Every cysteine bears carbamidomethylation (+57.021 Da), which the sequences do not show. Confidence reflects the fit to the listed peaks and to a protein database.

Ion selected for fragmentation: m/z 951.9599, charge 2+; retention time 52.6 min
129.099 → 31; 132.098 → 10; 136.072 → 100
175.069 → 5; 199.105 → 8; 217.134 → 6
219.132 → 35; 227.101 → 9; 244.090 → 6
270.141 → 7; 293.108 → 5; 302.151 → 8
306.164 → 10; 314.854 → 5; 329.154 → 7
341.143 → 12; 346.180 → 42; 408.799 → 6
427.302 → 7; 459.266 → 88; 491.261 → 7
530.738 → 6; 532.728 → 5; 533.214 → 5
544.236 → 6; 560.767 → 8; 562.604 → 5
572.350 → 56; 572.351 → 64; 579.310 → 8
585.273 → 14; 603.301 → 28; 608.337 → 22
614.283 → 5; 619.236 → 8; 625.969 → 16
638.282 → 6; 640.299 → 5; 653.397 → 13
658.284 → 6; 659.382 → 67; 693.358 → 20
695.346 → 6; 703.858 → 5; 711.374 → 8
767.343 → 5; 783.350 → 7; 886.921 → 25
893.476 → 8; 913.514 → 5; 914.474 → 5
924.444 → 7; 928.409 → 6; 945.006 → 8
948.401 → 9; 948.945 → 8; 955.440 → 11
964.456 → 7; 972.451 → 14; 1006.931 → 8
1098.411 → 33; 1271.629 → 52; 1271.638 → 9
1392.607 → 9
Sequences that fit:
* KGLKPEPYNEDYYSSL (strong)
Calculated mass: 1901.9047 Da | Error: +0.3 ppm | Backbone bonds with an ion: 6 of 15 | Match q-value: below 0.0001 | From protein: Elongation factor 2 (fusA, A0A1N5VJN9) | Protein positions: 718-733 | Organism: Cuniculiplasma divulgatum | Observed mass: 1901.905 Da
Matched peaks: 219.132 (y2), 306.164 (y3), 427.302 (b4), 653.397 (b6), 913.514 (b8), 1271.629 (b11), 614.283 (y5-H2O)

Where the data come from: Taxon: Cuniculiplasma divulgatum. Recorded for this sample: strain: S5 (JCM 30642T); material: cells; medium: modified DSMZ medium 88. The proteins had been digested by trypsin.